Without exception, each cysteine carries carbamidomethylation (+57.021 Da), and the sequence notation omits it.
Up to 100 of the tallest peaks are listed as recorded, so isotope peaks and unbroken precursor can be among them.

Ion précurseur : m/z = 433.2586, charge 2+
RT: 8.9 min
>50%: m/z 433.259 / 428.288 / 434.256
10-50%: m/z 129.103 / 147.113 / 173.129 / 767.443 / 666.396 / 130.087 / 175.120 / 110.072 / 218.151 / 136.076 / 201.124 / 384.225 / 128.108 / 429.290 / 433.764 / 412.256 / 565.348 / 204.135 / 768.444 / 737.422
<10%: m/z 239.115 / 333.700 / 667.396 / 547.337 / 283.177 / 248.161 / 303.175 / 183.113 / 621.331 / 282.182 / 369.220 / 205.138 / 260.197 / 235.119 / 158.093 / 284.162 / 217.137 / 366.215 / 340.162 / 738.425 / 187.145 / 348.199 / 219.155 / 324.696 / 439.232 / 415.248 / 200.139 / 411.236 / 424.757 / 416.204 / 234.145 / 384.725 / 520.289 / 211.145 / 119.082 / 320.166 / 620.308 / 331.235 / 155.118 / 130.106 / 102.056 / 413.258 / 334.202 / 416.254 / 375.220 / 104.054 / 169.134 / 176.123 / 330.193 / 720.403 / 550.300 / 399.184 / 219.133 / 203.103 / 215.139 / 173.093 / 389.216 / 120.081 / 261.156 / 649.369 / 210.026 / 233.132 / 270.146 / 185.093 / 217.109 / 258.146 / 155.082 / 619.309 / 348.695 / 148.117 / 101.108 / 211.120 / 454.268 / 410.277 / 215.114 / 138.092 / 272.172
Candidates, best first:
  KPEVPPAK	likely, 80%
  something unlisted	unlikely, 20%
Precursor neutral mass: 864.503 Da
Ion assignments:
- 147.113: y1
- 218.151: y2
- 412.256: y4
- 737.422: y7
- 454.268: b4
- 129.103: y1-18
- 130.087: y1-17
- 200.139: y2-18
- 201.124: y2-17
- 720.403: y7-17
- 101.108: a1
- 433.259: prec^2
- 102.056: immonium E
- 130.106: y1-18 isotope
- 148.117: y1 isotope
- 219.155: y2 isotope
- 413.258: y4 isotope
- 433.764: prec^2 isotope
- 738.425: y7 isotope

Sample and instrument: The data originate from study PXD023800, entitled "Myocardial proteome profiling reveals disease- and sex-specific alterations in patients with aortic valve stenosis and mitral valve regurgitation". The sample originates from Homo sapiens. Recorded for this sample: run type: pooled QC; method: Q Exactive HF-X, label-free data-dependent acquisition, unfractionated. The proteins had been digested by trypsin. How were the ions fragmented? By HCD.